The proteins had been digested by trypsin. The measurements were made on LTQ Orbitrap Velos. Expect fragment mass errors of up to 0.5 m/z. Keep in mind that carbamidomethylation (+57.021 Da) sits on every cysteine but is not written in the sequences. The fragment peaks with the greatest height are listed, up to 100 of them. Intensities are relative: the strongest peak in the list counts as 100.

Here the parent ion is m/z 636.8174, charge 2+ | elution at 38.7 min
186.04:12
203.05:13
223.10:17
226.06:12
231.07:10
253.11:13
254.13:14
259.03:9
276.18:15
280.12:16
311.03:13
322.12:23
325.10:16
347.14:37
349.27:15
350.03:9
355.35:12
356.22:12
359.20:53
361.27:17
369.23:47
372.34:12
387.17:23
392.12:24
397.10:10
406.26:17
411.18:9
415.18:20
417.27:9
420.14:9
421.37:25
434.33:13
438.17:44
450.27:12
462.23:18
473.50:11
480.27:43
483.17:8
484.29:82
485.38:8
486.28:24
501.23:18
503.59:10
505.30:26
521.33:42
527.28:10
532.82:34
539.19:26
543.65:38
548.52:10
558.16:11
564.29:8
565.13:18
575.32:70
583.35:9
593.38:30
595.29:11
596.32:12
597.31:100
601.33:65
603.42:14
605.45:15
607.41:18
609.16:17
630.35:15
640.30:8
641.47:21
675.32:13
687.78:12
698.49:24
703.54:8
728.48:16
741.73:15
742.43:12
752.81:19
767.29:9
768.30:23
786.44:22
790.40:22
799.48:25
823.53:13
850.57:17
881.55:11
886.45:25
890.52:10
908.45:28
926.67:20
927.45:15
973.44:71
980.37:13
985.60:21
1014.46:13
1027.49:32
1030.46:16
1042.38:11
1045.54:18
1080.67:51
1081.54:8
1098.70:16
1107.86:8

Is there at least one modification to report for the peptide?
Negative.

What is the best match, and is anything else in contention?
EGISSTTIHGDR [almost certain]

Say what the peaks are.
{"y3": 347.14, "y4": 484.29, "y5": 597.31, "y6": 698.49, "y7": 799.48, "y8": 886.45, "y9": 973.44, "b4": 387.17, "b6": 575.32, "b4-H2O": 369.23, "b9-H2O": 908.45, "a4": 359.20, "y4 M+1": 485.38}

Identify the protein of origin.
Probable eukaryotic initiation factor 4A (LDHU3_35.4120, A0A6J8FRP7), residues 740 to 751; the same sequence is also encoded elsewhere (other genes: 3).